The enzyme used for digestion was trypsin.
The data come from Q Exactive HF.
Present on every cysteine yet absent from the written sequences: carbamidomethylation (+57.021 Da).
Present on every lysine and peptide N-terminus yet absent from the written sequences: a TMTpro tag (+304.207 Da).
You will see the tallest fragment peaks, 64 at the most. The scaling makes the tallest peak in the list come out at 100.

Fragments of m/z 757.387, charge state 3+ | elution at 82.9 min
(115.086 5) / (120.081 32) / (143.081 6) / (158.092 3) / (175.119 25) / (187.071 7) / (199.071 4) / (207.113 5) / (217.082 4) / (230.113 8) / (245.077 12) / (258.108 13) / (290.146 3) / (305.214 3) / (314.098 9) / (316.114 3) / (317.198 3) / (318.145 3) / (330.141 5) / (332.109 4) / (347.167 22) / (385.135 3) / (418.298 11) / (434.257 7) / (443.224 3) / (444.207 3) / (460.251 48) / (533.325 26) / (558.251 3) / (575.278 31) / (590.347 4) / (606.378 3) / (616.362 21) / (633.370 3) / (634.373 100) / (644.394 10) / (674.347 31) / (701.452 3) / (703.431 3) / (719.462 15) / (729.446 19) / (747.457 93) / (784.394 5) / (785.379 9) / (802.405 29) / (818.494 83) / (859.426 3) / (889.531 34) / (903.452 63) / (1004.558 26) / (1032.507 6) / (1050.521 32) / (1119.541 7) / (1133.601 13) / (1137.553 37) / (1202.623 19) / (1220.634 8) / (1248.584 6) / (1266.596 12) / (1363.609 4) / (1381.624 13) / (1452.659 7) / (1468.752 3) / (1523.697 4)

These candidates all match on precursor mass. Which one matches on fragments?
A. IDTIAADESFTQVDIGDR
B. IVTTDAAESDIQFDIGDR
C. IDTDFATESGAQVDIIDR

Candidate A. Matched b and y ions stand at 24 for A, 7 for B and 6 for C.

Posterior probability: 0.99
Peak assignments: 115.086 -> int. AA-CO | 120.081 -> F immonium | 143.081 -> int. AA | 158.092 -> y1-NH3 | 175.119 -> y1 | 187.071 -> int. AD | 199.071 -> int. DT-H2O | 217.082 -> int. DT | 230.113 -> int. TQ | 245.077 -> int. DE | 258.108 -> int. AAD | 290.146 -> y2 | 305.214 -> intact tag | 314.098 -> int. DES-H2O | 316.114 -> int. ADE | 330.141 -> y3-NH3 | 332.109 -> int. DES | 347.167 -> y3 | 418.298 -> b1 | 443.224 -> y4-NH3 | 444.207 -> int. TQVD | 460.251 -> y4 | 533.325 -> b2 | 558.251 -> y5-NH3 | 575.278 -> y5 | 606.378 -> a3 | 616.362 -> b3-H2O | 634.373 -> b3 | 674.347 -> y6 | 719.462 -> a4 | 729.446 -> b4-H2O | 747.457 -> b4 | 784.394 -> y7-H2O | 785.379 -> y7-NH3 | 802.405 -> y7 | 818.494 -> b5 | 889.531 -> b6 | 903.452 -> y8 | 1004.558 -> b7 | 1032.507 -> y9-H2O | 1050.521 -> y9 | 1119.541 -> y10-H2O | 1133.601 -> b8 | 1137.553 -> y10 | 1202.623 -> b9-H2O | 1220.634 -> b9 | 1248.584 -> y11-H2O | 1266.596 -> y11 | 1363.609 -> y12-H2O | 1381.624 -> y12 | 1452.659 -> y13 | 1468.752 -> b11 | 1523.697 -> y14